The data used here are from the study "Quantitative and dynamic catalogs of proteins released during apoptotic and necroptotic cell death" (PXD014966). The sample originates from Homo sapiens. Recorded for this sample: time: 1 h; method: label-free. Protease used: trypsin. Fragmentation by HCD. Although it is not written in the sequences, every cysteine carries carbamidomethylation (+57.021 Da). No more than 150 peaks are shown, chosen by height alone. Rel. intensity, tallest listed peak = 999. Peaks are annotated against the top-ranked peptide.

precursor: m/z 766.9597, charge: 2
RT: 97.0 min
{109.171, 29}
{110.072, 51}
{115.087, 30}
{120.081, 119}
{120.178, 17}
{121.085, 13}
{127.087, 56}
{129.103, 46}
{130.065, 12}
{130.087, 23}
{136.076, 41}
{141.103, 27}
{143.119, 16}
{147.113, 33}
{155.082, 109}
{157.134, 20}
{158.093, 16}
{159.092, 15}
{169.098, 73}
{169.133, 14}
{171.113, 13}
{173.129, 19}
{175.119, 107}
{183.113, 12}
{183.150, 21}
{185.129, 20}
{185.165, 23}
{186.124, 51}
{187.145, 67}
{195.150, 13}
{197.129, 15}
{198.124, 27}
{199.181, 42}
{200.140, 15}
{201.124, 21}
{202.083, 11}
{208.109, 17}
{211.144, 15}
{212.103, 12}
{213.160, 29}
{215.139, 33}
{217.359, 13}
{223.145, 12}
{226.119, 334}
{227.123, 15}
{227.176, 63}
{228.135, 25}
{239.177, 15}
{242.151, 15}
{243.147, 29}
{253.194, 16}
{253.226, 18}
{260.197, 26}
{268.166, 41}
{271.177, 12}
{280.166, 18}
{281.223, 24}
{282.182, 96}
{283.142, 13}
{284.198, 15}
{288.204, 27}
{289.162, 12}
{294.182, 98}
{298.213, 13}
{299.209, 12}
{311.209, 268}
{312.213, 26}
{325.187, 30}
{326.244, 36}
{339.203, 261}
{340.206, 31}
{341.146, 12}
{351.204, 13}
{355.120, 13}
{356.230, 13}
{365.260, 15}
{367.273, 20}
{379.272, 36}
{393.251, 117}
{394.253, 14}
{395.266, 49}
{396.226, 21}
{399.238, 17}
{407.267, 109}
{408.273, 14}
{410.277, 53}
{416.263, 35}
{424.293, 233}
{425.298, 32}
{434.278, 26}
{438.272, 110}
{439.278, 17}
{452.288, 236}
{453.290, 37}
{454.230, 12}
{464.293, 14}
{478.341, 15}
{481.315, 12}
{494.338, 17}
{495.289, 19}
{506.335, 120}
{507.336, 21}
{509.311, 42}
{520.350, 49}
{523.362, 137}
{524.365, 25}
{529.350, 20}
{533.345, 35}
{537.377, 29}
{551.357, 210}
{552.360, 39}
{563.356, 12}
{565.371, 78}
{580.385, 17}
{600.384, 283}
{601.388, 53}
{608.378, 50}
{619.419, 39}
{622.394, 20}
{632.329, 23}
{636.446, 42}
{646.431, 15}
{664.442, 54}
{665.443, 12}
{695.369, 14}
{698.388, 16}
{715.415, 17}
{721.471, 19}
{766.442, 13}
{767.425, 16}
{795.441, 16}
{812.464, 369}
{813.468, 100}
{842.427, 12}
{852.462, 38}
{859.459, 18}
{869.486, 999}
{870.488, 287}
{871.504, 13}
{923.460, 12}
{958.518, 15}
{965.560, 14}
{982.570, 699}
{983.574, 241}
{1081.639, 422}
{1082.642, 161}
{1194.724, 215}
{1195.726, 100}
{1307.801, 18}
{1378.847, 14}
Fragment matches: 175.119 [y1], 288.204 [y2], 416.263 [y3], 529.350 [y4], 600.384 [y5], 715.415 [y6], 812.464 [y7], 869.486 [y8], 982.570 [y9], 1081.639 [y10], 1194.724 [y11], 1307.801 [y12], 1378.847 [y13], 155.082 [b2], 226.119 [b3], 339.203 [b4], 452.288 [b5], 551.357 [b6], 664.442 [b7], 158.093 [y1-NH3], 271.177 [y2-NH3], 399.238 [y3-NH3], 698.388 [y6-NH3], 795.441 [y7-NH3], 852.462 [y8-NH3], 208.109 [b3-H2O], 434.278 [b5-H2O], 533.345 [b6-H2O], 646.431 [b7-H2O], 127.087 [a2], 198.124 [a3], 311.209 [a4], 424.293 [a5], 523.362 [a6], 636.446 [a7], 141.103 [PA-CO internal], 143.119 [LG-CO internal], 157.134 [AL-CO internal], 169.098 [PA internal], 171.113 [LG internal], 185.129 [AL internal], 185.165 [LV-CO internal], 199.181 [LL-CO internal], 213.160 [LV internal], 227.176 [LL internal], 242.151 [IQ internal], 268.166 [LGP internal], 282.182 [PAL internal], 298.213 [ALL internal], 326.244 [LLV internal], 341.146 [GPDA internal], 395.266 [PALL internal], 494.338 [PALLV internal], 227.123 [b3 isotope], 312.213 [a4 isotope], 340.206 [b4 isotope], 425.298 [a5 isotope], 453.290 [b5 isotope], 524.365 [a6 isotope], 552.360 [b6 isotope], 601.388 [y5 isotope], 665.443 [b7 isotope], 813.468 [y7 isotope], 870.488 [y8 isotope], 983.574 [y9 isotope], 1082.642 [y10 isotope], 1195.726 [y11 isotope]
Top hit: GPALLVLGPDAIQLR
Assignment confidence: 99%
Modified residues: none; Molecular formula: C70H121N19O19; Calculated monoisotopic mass: 1531.9086 Da; Mass error: -2.5 ppm; Intensity explained: 75%; Backbone bonds with an ion: 13 of 14; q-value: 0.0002; Protein match: Docking protein 3 (DOK3, Q7L591); Protein's organism: Homo sapiens; Order not fixed by the main ion series: G1-P2